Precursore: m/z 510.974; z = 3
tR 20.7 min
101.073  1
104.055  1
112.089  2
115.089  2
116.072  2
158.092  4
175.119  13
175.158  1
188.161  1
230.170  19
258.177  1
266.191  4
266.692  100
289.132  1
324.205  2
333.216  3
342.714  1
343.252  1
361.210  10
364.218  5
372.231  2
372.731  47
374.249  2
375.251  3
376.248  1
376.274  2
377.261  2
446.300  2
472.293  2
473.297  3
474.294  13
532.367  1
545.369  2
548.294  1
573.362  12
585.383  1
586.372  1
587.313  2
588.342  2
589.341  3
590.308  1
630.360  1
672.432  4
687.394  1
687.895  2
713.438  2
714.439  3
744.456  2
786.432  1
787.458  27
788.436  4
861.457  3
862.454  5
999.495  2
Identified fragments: 175.12 y1 +R | 266.69 y2^2 +K[TMT6plex] | 324.21 y3^2 +D | 744.46 y4 +P | 372.73 y4^2 | 361.21 b1 +[TMT6plex]-M | 474.29 b2 +L | 573.36 b3 +V | 672.43 b4 +V | 787.46 b5 +D | 158.09 y1-17 | 258.18 y2-17^2 | 364.22 y4-17^2 | 333.22 a1 | 446.30 a2 | 545.37 a3 | 104.06 Imm-M | 230.17 tag ion
First choice: [TMT6plex]-MLVVDPDK[TMT6plex]R
Confidence: 0.99
Runners-up: none found
Modified residues: a TMT 6/10/11-plex tag on the N-terminus and a TMT 6/10/11-plex tag on K8; Intensity explained: 79%; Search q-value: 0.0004; From protein: Mitogen-activated protein kinase 9 (MAPK9, P79996); Species: Gallus gallus; Precursor neutral mass: 1529.900 Da; Residues whose order the peaks leave open: none

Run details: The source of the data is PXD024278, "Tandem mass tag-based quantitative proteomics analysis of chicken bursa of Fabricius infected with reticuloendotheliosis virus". Organism: Gallus gallus. The sample: strain: specific-pathogen-free chicken; material: bursa of Fabricius; fraction: 5. The proteins were cleaved with trypsin. Acquired on Q Exactive Plus with HCD.